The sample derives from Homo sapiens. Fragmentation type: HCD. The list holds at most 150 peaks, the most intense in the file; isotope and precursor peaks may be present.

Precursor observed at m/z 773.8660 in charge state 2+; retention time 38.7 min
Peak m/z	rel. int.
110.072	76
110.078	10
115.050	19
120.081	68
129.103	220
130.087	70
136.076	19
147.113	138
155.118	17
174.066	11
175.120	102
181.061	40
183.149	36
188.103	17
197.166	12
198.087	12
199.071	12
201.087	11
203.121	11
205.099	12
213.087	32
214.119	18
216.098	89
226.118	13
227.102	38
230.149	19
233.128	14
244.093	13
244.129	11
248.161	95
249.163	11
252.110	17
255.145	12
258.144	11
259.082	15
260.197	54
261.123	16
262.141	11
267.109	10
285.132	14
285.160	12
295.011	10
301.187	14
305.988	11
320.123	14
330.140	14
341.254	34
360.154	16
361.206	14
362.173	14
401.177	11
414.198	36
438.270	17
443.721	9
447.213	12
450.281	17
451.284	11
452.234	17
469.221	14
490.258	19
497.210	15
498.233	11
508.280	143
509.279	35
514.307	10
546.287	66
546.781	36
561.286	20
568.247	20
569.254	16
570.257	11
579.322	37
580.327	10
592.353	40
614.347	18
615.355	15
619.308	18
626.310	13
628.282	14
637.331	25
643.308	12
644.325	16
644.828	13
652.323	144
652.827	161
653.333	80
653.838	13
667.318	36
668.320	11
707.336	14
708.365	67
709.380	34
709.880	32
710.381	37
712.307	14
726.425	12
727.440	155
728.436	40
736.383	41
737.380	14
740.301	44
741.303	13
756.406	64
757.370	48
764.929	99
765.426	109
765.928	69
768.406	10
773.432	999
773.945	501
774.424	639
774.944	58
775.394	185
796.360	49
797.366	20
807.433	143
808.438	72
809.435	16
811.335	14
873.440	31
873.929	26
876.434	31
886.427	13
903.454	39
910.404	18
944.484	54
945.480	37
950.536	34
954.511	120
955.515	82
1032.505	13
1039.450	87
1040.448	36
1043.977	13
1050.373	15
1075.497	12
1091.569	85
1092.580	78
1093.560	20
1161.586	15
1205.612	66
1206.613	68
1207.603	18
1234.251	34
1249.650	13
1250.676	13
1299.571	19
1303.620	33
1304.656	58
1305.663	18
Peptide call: GGEPDFHAVEPYTK
Chance of being right: 0.99
Mods: none | Calculated monoisotopic mass: 1545.7100 Da | Share of listed intensity explained: 32% | Bond coverage: 10 of 13 | Protein: Signal transducer and activator of transcription 1-alpha/beta (STAT1, P42224) | Position in protein: 623-636 | Organism: Homo sapiens | Observed mass: 1545.717 Da
Annotation: y1 = 147.113, y2 = 248.161, y4 = 508.280, y5 = 637.331, y6 = 736.383, y7 = 807.433, y8 = 944.484, y9 = 1091.569, y9^2 = 546.287, y11 = 1303.620, y11^2 = 652.323, b2 = 115.050, b3 = 244.093, b7 = 740.301, b8 = 811.335, b9 = 910.404, b10 = 1039.450, b12 = 1299.571, y1-H2O = 129.103, y1-NH3 = 130.087, y2-H2O = 230.149, y4-H2O = 490.258, y5-H2O = 619.308, y11-H2O^2 = 643.308, a3 = 216.098, a7 = 712.307, internal-PDF = 360.154, internal-PYT = 362.173, internal-PDFHAV = 667.318, imm. H = 110.072, imm. F = 120.081, imm. Y = 136.076, y2+i = 249.163, y4+i = 509.279, y11^2+i = 652.827, y11^2+2i = 653.333, y11^2+3i = 653.838, internal-PDFHAV+i = 668.320, b7+i = 741.303, y7+i = 808.438, y7+2i = 809.435, y8+i = 945.480, b10+i = 1040.448, y9+i = 1092.580